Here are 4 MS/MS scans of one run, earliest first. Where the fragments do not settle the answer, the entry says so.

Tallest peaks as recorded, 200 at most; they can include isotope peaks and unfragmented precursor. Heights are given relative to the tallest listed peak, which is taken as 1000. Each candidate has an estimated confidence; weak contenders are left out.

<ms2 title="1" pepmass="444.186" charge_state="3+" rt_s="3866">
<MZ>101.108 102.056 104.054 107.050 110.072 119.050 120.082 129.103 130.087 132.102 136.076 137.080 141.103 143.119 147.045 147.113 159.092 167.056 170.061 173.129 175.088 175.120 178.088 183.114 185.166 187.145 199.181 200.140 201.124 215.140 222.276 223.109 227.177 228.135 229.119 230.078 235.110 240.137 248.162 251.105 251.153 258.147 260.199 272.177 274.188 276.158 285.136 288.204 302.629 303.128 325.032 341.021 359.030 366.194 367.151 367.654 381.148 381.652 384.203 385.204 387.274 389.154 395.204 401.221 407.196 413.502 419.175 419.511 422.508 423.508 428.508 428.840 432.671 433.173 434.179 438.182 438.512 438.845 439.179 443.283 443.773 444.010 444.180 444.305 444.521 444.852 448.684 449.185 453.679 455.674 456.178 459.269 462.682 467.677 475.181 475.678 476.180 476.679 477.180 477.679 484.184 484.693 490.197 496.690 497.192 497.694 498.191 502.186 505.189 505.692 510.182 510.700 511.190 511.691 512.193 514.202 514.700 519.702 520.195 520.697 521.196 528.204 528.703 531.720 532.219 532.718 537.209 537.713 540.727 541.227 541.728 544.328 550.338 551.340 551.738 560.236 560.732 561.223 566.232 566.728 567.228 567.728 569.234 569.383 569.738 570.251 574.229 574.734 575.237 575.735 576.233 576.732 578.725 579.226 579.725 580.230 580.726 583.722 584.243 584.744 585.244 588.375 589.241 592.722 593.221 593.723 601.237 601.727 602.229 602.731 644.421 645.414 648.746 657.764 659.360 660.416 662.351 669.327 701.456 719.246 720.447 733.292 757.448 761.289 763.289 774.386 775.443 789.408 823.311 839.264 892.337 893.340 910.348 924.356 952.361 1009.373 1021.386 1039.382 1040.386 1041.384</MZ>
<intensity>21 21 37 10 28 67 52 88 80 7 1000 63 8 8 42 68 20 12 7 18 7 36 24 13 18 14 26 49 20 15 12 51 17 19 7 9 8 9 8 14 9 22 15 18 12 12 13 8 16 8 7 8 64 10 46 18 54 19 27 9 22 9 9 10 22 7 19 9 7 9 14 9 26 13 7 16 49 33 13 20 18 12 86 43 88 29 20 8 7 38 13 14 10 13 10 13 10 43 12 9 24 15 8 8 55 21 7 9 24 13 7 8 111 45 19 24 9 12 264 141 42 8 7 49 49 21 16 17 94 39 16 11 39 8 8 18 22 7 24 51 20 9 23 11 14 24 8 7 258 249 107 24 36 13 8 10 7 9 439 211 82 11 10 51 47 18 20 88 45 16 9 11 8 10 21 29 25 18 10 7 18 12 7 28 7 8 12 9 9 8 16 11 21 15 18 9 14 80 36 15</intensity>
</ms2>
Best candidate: YSLVMEYMEK, carrying a calcium ion in place of two protons (+37.947 Da) at an undetermined site
Reliability: 0.90
Other contenders: none found
Measured neutral mass: 1329.536 Da
What each peak is: 101.108 is imm(K), 102.056 is imm(E), 104.054 is imm(M), 129.103 is y1-H2O, 130.087 is y1-NH3, 136.076 is imm(Y), 137.080 is imm(Y) 13C, 147.113 is y1, 173.129 is internal SL-CO, 183.114 is internal SL-H2O, 201.124 is internal SL, 223.109 is a2, 251.105 is b2, 258.147 is y2-H2O, 276.158 is y2, 407.196 is y3, 438.182 is precursor-H2O(3+), 438.512 is precursor-NH3(3+), 438.845 is precursor-NH3(3+) 13C, 439.179 is precursor-NH3(3+) 13C2, 475.181 is y7-H2O(2+), 475.678 is y7-NH3(2+), 476.180 is y7-NH3(2+) 13C, 484.184 is y7(2+), 511.190 is internal LVME(ca), 512.193 is internal LVME(ca) 13C, 531.720 is y8-H2O(2+), 532.219 is y8-NH3(2+), 532.718 is y8-NH3(2+) 13C, 540.727 is y8(2+), 541.227 is y8(2+) 13C, 541.728 is y8(2+) 13C2, 575.237 is y9-H2O(2+), 575.735 is y9-H2O(2+) 13C, 576.233 is y9-H2O(2+) 13C2, 576.732 is y9-H2O(2+) 13C3, 584.243 is y9(2+), 584.744 is y9(2+) 13C, 585.244 is y9(2+) 13C2, 719.246 is y5-H2O, 733.292 is a6, 761.289 is b6, 924.356 is b7

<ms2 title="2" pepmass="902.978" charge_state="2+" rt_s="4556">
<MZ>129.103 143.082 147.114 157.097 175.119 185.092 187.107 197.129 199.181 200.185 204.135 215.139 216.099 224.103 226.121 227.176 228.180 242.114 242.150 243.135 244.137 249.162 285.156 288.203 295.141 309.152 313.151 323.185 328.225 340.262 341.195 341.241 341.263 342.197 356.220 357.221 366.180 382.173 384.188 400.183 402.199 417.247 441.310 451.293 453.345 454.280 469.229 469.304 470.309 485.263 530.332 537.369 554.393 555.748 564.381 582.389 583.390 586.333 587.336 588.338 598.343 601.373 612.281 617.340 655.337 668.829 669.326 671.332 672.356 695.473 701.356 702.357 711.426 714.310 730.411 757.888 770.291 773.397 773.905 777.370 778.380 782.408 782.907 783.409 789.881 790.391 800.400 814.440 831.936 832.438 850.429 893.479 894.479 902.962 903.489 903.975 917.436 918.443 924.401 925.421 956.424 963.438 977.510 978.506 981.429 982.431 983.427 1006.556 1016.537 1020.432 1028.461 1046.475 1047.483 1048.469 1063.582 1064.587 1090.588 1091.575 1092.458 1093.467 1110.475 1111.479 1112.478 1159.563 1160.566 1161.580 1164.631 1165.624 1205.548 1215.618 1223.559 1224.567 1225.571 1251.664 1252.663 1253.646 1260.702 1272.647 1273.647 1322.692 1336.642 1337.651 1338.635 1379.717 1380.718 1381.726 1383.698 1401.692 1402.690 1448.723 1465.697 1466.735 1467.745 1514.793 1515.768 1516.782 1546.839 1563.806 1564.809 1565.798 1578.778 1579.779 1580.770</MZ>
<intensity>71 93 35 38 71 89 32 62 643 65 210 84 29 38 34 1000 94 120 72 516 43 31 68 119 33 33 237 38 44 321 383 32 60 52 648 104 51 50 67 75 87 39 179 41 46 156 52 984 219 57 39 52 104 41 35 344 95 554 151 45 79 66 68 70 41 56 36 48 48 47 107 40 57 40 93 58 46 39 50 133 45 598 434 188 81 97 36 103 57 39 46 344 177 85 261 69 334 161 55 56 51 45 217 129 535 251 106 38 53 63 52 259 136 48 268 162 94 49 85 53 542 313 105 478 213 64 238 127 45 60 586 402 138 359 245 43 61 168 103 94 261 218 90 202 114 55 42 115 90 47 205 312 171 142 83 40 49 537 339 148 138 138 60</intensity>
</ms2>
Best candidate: not identified
Measured neutral mass: 1803.941 Da

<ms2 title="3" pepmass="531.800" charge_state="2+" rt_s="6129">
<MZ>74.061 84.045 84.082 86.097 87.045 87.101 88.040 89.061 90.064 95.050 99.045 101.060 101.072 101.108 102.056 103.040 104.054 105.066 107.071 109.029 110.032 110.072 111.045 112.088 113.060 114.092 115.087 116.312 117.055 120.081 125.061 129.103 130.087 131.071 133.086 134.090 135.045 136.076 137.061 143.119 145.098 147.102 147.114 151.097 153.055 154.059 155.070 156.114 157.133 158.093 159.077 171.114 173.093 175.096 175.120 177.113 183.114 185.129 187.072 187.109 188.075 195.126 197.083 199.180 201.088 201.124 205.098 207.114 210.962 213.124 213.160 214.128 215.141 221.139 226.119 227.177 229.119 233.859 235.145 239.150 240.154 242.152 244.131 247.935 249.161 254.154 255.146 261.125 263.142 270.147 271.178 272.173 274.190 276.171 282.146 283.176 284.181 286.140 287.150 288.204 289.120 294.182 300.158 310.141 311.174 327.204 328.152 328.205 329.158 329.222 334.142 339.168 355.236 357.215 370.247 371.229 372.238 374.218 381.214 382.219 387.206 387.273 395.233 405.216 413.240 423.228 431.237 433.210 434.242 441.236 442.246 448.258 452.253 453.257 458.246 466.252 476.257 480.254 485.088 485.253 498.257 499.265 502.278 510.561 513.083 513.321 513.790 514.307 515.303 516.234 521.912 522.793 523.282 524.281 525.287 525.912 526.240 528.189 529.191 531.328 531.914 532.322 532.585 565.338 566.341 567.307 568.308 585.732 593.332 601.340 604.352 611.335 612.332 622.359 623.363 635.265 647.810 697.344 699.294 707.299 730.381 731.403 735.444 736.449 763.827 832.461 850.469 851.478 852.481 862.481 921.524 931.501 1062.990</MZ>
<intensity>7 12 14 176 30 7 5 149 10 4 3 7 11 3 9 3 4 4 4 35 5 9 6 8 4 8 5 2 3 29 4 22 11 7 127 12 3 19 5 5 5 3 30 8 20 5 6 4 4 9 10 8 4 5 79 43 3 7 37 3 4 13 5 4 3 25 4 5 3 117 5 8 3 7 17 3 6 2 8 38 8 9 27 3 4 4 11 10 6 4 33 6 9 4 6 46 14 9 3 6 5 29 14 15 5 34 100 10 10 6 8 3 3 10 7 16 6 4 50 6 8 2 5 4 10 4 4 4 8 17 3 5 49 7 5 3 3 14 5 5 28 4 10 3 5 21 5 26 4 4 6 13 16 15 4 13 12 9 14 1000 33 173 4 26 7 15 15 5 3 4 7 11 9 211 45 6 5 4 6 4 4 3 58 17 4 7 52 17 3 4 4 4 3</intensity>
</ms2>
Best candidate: (fo)-IADLGLASFK
Reliability: 0.85
Other contenders: none found
Modified residues: formylation on the N-terminus | Formula: C49H79N11O15 | Measured neutral mass: 1061.585 Da
What each peak is: 84.082 is imm(K-NH3), 86.097 is imm(L/I), 87.101 is imm(L/I) 13C, 88.040 is imm(D), 101.108 is imm(K), 114.092 is a1, 120.081 is imm(F), 129.103 is y1-H2O, 130.087 is y1-NH3, 143.119 is internal LG-CO, 147.114 is y1, 159.077 is internal AS, 171.114 is internal LG, 185.129 is a2, 187.072 is internal AD, 188.075 is internal AD 13C, 201.124 is internal DL-CO, 213.124 is b2, 214.128 is b2 13C, 229.119 is internal DL, 242.152 is internal GLA, 276.171 is y2-H2O, 286.140 is internal DLG, 294.182 is y2, 300.158 is a3, 310.141 is b3-H2O, 328.152 is b3, 329.158 is b3 13C, 355.236 is internal LGLA, 381.214 is y3, 382.219 is y3 13C, 413.240 is a4, 423.228 is b4-H2O, 434.242 is y4-H2O, 441.236 is b4, 452.253 is y4, 453.257 is y4 13C, 498.257 is b5, 499.265 is b5 13C, 522.793 is precursor-H2O(2+), 523.282 is precursor-NH3(2+), 565.338 is y5, 566.341 is y5 13C, 593.332 is b6-H2O, 604.352 is y6-H2O, 622.359 is y6, 623.363 is y6 13C, 735.444 is y7, 736.449 is y7 13C, 832.461 is y8-H2O, 850.469 is y8, 851.478 is y8 13C, 852.481 is y8 13C2

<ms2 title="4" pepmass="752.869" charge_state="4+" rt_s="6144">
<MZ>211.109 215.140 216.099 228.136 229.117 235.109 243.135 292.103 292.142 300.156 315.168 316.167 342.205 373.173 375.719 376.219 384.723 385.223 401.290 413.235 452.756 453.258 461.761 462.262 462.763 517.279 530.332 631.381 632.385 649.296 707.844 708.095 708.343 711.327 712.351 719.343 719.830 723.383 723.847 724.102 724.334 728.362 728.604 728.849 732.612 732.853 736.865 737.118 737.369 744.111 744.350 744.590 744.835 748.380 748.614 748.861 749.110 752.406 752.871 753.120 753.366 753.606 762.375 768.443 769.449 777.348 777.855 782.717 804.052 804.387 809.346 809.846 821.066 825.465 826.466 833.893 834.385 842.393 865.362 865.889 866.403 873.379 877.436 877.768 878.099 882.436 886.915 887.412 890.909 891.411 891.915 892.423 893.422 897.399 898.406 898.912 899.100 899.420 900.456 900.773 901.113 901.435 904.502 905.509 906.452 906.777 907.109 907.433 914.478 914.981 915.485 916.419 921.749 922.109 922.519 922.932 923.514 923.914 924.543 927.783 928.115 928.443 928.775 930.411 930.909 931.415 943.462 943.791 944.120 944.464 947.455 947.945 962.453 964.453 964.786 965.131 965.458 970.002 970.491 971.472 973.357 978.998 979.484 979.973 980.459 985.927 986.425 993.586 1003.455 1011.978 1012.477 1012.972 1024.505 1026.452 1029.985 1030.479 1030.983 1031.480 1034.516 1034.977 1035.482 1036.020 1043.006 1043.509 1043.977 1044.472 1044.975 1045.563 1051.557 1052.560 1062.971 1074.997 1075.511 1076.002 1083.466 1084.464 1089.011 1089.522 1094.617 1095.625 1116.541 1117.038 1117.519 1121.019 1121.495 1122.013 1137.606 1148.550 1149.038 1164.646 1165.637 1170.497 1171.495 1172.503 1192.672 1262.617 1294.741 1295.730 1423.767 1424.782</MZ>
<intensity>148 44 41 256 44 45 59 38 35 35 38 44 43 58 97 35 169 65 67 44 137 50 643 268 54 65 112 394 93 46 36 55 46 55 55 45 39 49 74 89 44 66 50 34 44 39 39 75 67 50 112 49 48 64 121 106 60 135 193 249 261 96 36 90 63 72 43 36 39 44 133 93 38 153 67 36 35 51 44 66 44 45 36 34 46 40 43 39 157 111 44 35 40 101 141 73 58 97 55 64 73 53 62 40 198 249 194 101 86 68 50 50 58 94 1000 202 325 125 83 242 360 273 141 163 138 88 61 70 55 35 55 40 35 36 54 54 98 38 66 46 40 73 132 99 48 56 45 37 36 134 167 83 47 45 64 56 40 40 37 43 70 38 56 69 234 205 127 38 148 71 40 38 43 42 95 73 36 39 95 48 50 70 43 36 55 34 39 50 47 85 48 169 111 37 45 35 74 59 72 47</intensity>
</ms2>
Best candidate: VQSGLDLFSM(ox)LLEQNDLEPGHTELLR and a potassium ion in place of a proton (+37.956 Da), position not fixed by the fragments
Reliability: 0.40
Other contenders: none found
Measured neutral mass: 3007.447 Da
What each peak is: 211.109 is b2-NH3, 215.140 is internal LE-CO, 216.099 is internal QS, 228.136 is b2, 235.109 is internal FS, 243.135 is internal LE, 292.142 is internal PGH, 315.168 is b3, 342.205 is internal LDL, 373.173 is internal SGLD, 375.719 is y6-H2O(2+), 376.219 is y6-H2O(2+) 13C, 384.723 is y6(2+), 385.223 is y6(2+) 13C, 401.290 is y3, 413.235 is y7(2+), 452.756 is y8-H2O(2+), 453.258 is y8-H2O(2+) 13C, 461.761 is y8(2+), 462.262 is y8(2+) 13C, 462.763 is y8(2+) 13C2, 517.279 is y9-H2O(2+), 530.332 is y4, 631.381 is y5, 632.385 is y5 13C, 748.614 is precursor-NH3(4+), 748.861 is precursor-NH3(4+) 13C, 749.110 is precursor-NH3(4+) 13C2, 752.871 is precursor(4+), 753.120 is precursor(4+) 13C, 753.366 is precursor(4+) 13C2, 768.443 is y6, 769.449 is y6 13C, 825.465 is y7, 826.466 is y7 13C, 901.435 is y15(2+), 904.502 is y8-H2O, 905.509 is y8-H2O 13C, 922.519 is y8, 923.514 is y8 13C, 927.783 is y24(3+), 928.115 is y24(3+) 13C, 928.443 is y24(3+) 13C2, 928.775 is y24(3+) 13C3, 1051.557 is y9, 1052.560 is y9 13C, 1116.541 is y19-CH4SO(2+), 1117.038 is y19-CH4SO(2+) 13C, 1148.550 is y19(2+), 1164.646 is y10

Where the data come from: This one is from Homo sapiens. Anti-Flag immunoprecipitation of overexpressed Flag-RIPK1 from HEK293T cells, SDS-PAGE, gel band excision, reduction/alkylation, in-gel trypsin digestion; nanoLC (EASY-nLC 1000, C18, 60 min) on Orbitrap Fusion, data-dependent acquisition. The protease used was trypsin. The peptide ions were fragmented by HCD; the mass spectrometer was Orbitrap Fusion.